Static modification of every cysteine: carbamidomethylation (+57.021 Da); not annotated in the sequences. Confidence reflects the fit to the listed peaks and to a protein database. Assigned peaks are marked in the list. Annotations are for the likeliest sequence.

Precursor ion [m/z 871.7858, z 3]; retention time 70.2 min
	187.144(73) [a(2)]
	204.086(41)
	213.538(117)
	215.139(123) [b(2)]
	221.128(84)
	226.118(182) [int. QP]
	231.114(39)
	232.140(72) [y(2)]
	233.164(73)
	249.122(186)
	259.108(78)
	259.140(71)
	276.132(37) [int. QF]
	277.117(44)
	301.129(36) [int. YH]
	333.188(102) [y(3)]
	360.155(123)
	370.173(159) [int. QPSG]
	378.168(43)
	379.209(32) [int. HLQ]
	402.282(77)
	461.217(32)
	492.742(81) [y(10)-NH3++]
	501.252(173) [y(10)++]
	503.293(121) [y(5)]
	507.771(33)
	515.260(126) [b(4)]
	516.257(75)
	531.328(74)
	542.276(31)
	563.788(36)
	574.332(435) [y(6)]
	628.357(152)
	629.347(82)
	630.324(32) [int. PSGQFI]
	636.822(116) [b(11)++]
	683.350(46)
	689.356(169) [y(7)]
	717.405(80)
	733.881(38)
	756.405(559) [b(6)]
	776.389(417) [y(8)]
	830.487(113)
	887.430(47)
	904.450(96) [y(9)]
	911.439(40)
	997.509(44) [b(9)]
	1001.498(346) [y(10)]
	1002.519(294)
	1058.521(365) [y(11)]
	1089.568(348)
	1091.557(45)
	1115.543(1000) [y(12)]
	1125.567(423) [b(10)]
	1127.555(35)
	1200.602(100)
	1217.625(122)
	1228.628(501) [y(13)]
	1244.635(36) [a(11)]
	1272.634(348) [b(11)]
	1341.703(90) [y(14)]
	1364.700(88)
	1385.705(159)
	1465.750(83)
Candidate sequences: {"TIYHLQPSGQFIIGGPQSDAGLTGR": "99%"}
Modified residues: none
Theoretical neutral mass: 2612.3347 Da
Precursor error: +0.3 ppm
Measured neutral mass: 2612.336 Da
Order not fixed by the main ion series: T1-I2, Y3-H4, L5-Q6, P7-G9, G21-L22, G24-R25

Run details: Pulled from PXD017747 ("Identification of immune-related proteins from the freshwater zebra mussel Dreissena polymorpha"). Taxonomy: Dreissena polymorpha. Peptides were generated by digestion with trypsin. The instrument used was Q Exactive HF.